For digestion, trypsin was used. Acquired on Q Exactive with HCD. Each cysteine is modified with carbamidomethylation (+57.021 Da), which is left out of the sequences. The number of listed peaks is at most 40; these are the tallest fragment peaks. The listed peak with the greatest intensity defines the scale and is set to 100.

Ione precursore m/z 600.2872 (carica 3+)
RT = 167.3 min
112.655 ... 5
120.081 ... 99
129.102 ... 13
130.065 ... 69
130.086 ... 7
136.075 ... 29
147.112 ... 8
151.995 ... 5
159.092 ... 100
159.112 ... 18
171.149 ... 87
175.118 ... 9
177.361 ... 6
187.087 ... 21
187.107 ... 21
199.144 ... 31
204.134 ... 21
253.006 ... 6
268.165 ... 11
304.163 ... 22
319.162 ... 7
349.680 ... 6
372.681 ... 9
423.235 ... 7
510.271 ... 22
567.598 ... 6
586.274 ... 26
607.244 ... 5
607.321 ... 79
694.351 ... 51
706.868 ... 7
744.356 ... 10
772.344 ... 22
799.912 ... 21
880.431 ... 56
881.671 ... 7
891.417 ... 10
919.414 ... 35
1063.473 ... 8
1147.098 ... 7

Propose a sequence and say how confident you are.
#1 DRWQWFWSPSTFR (prob. 99%)

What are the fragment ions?
m/z 159.092: imm(W)
m/z 120.081: imm(F)
m/z 607.321: y5
m/z 880.431: y7
m/z 694.351: y6
m/z 919.414: b6
m/z 586.274: b4
m/z 304.163: y5^2
m/z 510.271: y4
m/z 772.344: b5
m/z 744.356: a5
m/z 175.118: y1
m/z 423.235: y3

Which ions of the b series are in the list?
b4, b5 and b6.